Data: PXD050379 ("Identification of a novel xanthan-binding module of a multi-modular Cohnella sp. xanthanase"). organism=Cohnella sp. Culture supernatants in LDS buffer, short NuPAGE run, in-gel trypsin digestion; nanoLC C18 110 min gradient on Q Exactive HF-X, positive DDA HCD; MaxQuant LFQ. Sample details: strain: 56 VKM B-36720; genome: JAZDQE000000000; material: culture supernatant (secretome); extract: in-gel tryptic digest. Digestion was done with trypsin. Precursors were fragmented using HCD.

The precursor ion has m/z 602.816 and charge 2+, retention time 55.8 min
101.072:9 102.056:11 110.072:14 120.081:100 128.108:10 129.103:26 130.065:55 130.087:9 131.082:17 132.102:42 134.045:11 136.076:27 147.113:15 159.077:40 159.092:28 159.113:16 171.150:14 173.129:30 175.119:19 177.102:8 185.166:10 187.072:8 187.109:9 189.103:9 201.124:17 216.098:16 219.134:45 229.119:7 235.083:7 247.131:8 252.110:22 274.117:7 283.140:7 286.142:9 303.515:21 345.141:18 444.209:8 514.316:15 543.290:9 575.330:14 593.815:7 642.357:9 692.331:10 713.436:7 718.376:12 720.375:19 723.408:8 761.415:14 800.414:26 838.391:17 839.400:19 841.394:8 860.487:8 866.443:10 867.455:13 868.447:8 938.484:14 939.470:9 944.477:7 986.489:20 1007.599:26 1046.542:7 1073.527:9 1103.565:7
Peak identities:
ion	m/z
y(1) +L	132.102
y(2) +S	219.134
y(6)	761.415
y(7) +V	860.487
y(9) +GE	1046.542
y(10) +G	1103.565
b(2) +TG	159.077
b(3) +G	216.098
b(4) +E	345.141
b(5) +V	444.209
b(8) +KLD	800.414
b(9) +W	986.489
b(10) +S	1073.527
y(2)-H2O	201.124
y(10)-H2O++	543.290
a(2)	131.082
internal-GEV	286.142
imm(E)	102.056
imm(W)	159.092
Likeliest peptide: TGGEVKLDWSL
Certainty: almost certain, 99%
Elemental formula: C54H85N13O18 | Matched intensity: 33% | Measured neutral mass: 1203.617 Da | Residues whose order the peaks leave open: K6-D8